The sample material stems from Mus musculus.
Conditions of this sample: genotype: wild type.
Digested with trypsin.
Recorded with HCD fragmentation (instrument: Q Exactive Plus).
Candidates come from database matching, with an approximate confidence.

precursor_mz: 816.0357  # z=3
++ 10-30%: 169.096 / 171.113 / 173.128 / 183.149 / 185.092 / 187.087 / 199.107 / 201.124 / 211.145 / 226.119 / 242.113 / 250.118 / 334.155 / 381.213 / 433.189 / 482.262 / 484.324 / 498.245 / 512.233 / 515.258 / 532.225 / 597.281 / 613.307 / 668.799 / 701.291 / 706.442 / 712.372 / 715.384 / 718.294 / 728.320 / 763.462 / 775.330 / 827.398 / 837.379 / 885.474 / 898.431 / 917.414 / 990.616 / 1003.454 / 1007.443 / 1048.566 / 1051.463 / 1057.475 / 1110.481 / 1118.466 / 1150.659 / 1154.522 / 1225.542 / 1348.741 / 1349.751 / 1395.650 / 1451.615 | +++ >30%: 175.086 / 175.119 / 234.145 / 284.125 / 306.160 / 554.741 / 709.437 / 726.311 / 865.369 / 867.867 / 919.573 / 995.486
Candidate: FWAH[Carbamidomethyl]EHWGLDDPADVMTFSK
Posterior probability: 0.55
Alternatives: FWAHEH[Carbamidomethyl]WGLDDPADVMTFSK (0.05); FWAHE[Carbamidomethyl]HWGLDDPADVMTFSK (0.05)
Observed mass: 2445.085 Da
Labelled peaks, assuming the first:
169.096	int PA
171.113	int GL
234.145	y2
284.125	int DPA
306.160	a2
334.155	b2
381.213	y3
433.189	b6 2+
482.262	y4
498.245	y9 2+
532.225	int AH[Carbamidomethyl]EH
554.741	b8 2+
613.307	y5
668.799	b10 2+
712.372	y6
726.311	b11 2+
728.320	b5
827.398	y7
837.379	a6
865.369	b6
867.867	b14 2+
898.431	y8
917.414	b15 2+
995.486	y9
1051.463	b7
1225.542	y11
1395.650	y13
1451.615	b11